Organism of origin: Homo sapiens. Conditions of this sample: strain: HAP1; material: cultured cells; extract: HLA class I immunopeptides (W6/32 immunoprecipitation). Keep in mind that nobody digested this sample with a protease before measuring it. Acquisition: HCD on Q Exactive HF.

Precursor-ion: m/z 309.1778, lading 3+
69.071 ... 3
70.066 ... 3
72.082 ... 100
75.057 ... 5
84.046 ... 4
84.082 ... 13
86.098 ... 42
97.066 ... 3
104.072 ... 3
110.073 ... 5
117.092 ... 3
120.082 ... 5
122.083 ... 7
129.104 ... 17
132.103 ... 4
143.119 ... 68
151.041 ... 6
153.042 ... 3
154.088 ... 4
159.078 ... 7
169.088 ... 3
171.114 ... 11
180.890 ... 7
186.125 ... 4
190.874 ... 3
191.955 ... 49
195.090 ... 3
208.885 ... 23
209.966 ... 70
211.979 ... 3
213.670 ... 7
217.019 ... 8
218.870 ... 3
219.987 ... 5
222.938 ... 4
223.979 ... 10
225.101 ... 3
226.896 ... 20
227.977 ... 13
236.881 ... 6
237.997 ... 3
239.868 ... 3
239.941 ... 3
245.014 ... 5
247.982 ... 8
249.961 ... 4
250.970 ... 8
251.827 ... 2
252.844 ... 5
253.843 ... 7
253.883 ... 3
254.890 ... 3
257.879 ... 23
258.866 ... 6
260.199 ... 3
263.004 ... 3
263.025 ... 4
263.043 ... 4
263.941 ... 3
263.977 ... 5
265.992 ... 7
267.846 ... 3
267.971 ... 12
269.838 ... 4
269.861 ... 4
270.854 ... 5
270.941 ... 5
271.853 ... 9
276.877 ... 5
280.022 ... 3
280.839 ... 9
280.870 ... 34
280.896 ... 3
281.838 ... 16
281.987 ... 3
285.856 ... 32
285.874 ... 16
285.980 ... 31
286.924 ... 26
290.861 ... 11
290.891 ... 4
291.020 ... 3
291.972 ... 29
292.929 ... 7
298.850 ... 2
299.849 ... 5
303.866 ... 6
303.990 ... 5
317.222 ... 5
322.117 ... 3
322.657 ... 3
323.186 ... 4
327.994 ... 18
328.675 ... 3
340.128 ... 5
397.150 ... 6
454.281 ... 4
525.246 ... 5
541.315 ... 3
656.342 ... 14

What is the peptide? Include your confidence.
VGIDSHGKL (confidence 99%)

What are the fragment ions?
72.082 immonium V, 86.098 immonium L/I, 129.104 a2, 656.342 y6, 84.082 immonium K-NH3, 110.073 immonium H, 317.222 y3, 454.281 y4, 132.103 y1, 328.675 y6++, 541.315 y5, 260.199 y2